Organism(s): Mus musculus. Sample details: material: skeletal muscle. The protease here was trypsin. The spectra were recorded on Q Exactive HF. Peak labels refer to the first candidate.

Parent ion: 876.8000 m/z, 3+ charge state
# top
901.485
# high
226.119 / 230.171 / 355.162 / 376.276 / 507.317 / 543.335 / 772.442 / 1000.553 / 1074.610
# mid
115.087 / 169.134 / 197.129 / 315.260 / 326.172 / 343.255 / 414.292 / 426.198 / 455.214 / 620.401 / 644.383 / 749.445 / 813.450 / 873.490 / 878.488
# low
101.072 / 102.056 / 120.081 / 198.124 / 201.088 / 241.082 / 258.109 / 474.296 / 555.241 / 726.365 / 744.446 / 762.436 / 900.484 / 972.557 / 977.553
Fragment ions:
| m/z | ion |
|---|---|
| 901.485 | b6 |
| 230.171 | cleaved tag |
| 376.276 | y1 |
| 226.119 | internal PQ |
| 1000.553 | b7 |
| 1074.610 | y7 |
| 772.442 | b5 |
| 507.317 | y2 |
| 355.162 | internal PQE |
| 543.335 | b3 |
| 873.490 | a6 |
| 343.255 | b1 |
| 644.383 | b4 |
| 169.134 | internal VP-CO |
| 620.401 | y3 |
| 878.488 | y5 |
| 414.292 | b2 |
| 749.445 | y4 |
| 197.129 | internal VP |
| 455.214 | internal EPVE |
| 315.260 | a1 |
| 326.172 | internal EVP |
| 426.198 | internal PQEA |
| 972.557 | a7 |
| 744.446 | a5 |
| 198.124 | internal PQ-CO |
| 258.109 | internal QE |
| 102.056 | imm(E) |
| 555.241 | internal PQEAE |
| 201.088 | internal AE |
| 101.072 | imm(Q) |
| 977.553 | y6 |
ID: (+229.16)-LAETQEVPQEAEPVEELMK(+229.16) (0.99)
Formula: C109[13C]8H192N24[15N]2O39S
Monoisotopic mass: 2627.3770 Da
Error: +0.5 ppm
Bonds covered: 14 of 18
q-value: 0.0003
Measured neutral mass: 2627.378 Da
Order taken from the database: P8-E12